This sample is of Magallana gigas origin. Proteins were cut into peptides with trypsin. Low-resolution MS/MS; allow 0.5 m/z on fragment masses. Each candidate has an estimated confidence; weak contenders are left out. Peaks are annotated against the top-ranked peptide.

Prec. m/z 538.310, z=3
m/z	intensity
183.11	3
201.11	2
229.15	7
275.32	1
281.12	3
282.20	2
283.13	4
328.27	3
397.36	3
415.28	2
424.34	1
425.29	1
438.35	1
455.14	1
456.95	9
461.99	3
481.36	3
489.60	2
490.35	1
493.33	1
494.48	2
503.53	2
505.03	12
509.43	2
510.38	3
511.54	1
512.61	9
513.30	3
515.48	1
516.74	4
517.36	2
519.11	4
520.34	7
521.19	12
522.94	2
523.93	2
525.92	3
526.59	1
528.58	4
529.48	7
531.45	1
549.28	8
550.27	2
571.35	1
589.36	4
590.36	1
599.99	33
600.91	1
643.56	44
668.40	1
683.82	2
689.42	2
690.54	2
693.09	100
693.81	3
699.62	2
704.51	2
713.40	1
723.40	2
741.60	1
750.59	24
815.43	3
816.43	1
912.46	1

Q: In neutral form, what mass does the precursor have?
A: 1611.908 Da. Working: subtract the proton mass 1.00728 from the m/z, then multiply by 3.

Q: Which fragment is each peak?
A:
y11^2+: 599.99
y12^2+ +S: 643.56
y13^2+ +V: 693.09
y14^2+ +D: 750.59
b2 +LD: 229.15
b3 +V: 328.27
b4 +S: 415.28
a2: 201.11

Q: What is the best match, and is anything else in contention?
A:
  LDVSPISDIIGIKDK: 99%

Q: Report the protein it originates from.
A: Electron transfer flavoprotein subunit alpha (A0A8W8HS69), residues 128 to 142.

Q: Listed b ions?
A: b2, b3 and b4.

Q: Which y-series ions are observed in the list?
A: y11, y12, y13 and y14.